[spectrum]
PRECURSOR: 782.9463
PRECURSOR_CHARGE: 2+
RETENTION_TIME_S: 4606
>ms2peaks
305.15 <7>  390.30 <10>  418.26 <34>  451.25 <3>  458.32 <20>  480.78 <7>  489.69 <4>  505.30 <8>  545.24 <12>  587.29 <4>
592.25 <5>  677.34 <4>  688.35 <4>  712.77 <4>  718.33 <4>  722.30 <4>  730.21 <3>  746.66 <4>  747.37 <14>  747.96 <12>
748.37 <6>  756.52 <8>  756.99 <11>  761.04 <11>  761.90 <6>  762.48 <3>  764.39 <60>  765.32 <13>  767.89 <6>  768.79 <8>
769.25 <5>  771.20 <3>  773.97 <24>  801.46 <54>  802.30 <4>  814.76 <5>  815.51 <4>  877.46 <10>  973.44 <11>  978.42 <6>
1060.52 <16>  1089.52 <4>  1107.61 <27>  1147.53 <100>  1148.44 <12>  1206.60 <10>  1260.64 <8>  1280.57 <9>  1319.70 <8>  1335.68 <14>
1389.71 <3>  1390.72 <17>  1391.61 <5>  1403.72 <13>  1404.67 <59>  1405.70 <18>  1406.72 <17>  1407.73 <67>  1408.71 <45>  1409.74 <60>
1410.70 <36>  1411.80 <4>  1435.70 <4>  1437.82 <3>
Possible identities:
#1 (tmtpro)-ISSGDITEVLAR [0.99]
Mods: a TMTpro tag on the N-terminus
Formula: C61[13C]7H118N16[15N]2O23
Precursor error: -0.8 ppm
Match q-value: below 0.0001
Protein: Superfamily II DNA and RNA helicase (KY5_6042, A0A291QGX1)
Taxon: Streptomyces formicae
Annotation: {"a1": 390.30, "b1": 418.26, "y4": 458.32, "b2": 505.30, "y5": 587.29, "b3": 592.25, "y6": 688.35, "b5-NH3": 747.37, "b5": 764.39, "b5+i": 765.32, "precursor-H2O(2+)": 773.97, "y7": 801.46, "y7+i": 802.30, "b6": 877.46, "y9": 973.44, "b7": 978.42, "y10": 1060.52, "b8-H2O": 1089.52, "b8": 1107.61, "y11": 1147.53, "y11+i": 1148.44, "b9": 1206.60, "b10": 1319.70, "b11": 1390.72, "b11+i": 1391.61}

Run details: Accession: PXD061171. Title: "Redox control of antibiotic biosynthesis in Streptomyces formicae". Material from Streptomyces formicae was analysed. Sample conditions: material: whole-cell biomass; medium: SFM agar; time: 5 days growth. The sample was digested using trypsin. Acquisition details: instrument Orbitrap Eclipse, fragmentation CID. Expect fragment mass errors of up to 0.5 m/z.